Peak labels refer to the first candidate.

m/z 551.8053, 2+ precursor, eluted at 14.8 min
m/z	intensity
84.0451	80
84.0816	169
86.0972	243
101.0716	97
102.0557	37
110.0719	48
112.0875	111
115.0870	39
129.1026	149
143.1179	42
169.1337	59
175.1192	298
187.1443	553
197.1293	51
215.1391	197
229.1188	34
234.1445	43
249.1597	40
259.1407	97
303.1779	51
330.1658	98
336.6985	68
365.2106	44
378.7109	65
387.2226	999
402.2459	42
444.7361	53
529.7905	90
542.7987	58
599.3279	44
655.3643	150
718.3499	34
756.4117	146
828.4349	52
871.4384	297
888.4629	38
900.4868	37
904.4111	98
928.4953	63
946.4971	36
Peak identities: [(175.1192, "y(1)"), (303.1779, "y(2)"), (402.2459, "y(3)"), (336.6985, "y(6)^2"), (387.2226, "y(7)^2"), (888.4629, "y(8)"), (444.7361, "y(8)^2"), (215.1391, "b(2)"), (330.1658, "b(3)"), (655.3643, "y(6)-NH3"), (756.4117, "y(7)-NH3"), (378.7109, "y(7)-NH3^2"), (871.4384, "y(8)-NH3"), (197.1293, "b(2)-H2O"), (187.1443, "a(2)"), (542.7987, "precursor-H2O^2"), (229.1188, "int LD"), (84.0451, "Imm-Q-NH3"), (86.0972, "Imm-L/I"), (101.0716, "Imm-Q"), (112.0875, "Imm-R-NH3")]
Match: TLDTGGRVQR
Est. probability: 99%
Chemical formula: C44H79N17O16
Calculated mass: 1101.5891 Da
Precursor mass error: +6.3 ppm
Backbone bonds with an ion: 6 of 9
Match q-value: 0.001
Order not fixed by the main ion series: T1-L2, G5-R7

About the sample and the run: Proteins were subjected to digestion with trypsin. MS/MS on Q Exactive HF, fragmentation by HCD.